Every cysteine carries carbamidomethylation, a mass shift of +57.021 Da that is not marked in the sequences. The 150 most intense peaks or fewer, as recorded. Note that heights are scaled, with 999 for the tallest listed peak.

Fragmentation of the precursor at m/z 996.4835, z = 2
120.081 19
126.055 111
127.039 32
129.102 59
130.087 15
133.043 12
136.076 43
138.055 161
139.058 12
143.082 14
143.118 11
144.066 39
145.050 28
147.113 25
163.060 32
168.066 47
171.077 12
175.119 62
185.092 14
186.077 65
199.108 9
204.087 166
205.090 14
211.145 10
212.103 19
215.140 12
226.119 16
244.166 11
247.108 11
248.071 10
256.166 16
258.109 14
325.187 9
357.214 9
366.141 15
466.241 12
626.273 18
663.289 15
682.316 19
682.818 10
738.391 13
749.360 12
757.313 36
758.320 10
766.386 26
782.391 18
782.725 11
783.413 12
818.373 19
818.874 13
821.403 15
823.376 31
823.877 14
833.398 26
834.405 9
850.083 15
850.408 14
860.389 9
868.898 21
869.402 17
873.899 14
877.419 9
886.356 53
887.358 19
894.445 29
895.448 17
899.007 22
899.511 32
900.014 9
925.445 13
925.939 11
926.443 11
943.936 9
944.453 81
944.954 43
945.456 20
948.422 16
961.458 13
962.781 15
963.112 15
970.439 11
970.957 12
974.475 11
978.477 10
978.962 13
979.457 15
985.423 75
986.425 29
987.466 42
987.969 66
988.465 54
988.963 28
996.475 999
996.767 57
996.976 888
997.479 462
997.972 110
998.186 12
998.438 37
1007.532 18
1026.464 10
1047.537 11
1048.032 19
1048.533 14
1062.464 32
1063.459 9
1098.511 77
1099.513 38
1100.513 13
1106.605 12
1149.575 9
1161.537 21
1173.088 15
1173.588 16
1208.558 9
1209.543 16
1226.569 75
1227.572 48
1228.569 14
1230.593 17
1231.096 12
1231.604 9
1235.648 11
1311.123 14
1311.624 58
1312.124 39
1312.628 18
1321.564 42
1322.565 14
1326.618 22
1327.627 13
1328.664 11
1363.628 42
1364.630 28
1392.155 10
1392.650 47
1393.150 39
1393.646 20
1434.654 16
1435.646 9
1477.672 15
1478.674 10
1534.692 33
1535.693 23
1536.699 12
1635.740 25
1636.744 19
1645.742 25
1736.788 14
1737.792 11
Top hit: AALTTGNHQIVEMCYQR
Certainty: high, 99%
Lower-ranked matches: none in contention
Modified residues: only the fixed ones | Bond coverage: 14 of 16 | Neutral mass: 1990.952 Da | Order not fixed by the main ion series: Y15-Q16
Interpreted peaks:
| m/z | ion |
|---|---|
| 133.043 | immonium C(cam) |
| 136.076 | immonium Y |
| 143.082 | b2 |
| 175.119 | y1 |
| 256.166 | b3 |
| 357.214 | b4 |
| 466.241 | y3 |
| 626.273 | y4 |
| 682.316 | y10^2+ |
| 682.818 | y10^2+ iso1 |
| 738.391 | a8 |
| 749.360 | b8-NH3 |
| 757.313 | y5 |
| 758.320 | y5 iso1 |
| 766.386 | b8 |
| 818.373 | y13^2+ |
| 818.874 | y13^2+ iso1 |
| 860.389 | y14-NH3^2+ |
| 868.898 | y14^2+ |
| 869.402 | y14^2+ iso1 |
| 877.419 | b9-NH3 |
| 886.356 | y6 |
| 887.358 | y6 iso1 |
| 894.445 | b9 |
| 895.448 | b9 iso1 |
| 925.445 | y15^2+ |
| 925.939 | y15^2+ iso1 |
| 926.443 | y15^2+ iso2 |
| 985.423 | y7 |
| 986.425 | y7 iso1 |
| 987.466 | precursor-H2O^2+ |
| 987.969 | precursor-NH3^2+ |
| 988.465 | precursor-NH3^2+ iso1 |
| 988.963 | precursor-NH3^2+ iso2 |
| 996.475 | precursor^2+ |
| 996.976 | precursor^2+ iso1 |
| 997.479 | precursor^2+ iso2 |
| 1007.532 | b10 |
| 1098.511 | y8 |
| 1099.513 | y8 iso1 |
| 1100.513 | y8 iso2 |
| 1106.605 | b11 |
| 1208.558 | y9-H2O |
| 1209.543 | y9-NH3 |
| 1226.569 | y9 |
| 1227.572 | y9 iso1 |
| 1228.569 | y9 iso2 |
| 1235.648 | b12 |
| 1363.628 | y10 |
| 1364.630 | y10 iso1 |
| 1477.672 | y11 |
| 1478.674 | y11 iso1 |
| 1534.692 | y12 |
| 1535.693 | y12 iso1 |
| 1536.699 | y12 iso2 |
| 1635.740 | y13 |
| 1636.744 | y13 iso1 |
| 1736.788 | y14 |
| 1737.792 | y14 iso1 |

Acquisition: Species: Bombyx mori. The peptides result from digestion with trypsin. MS2 spectra: HCD, acquired on Q Exactive HF.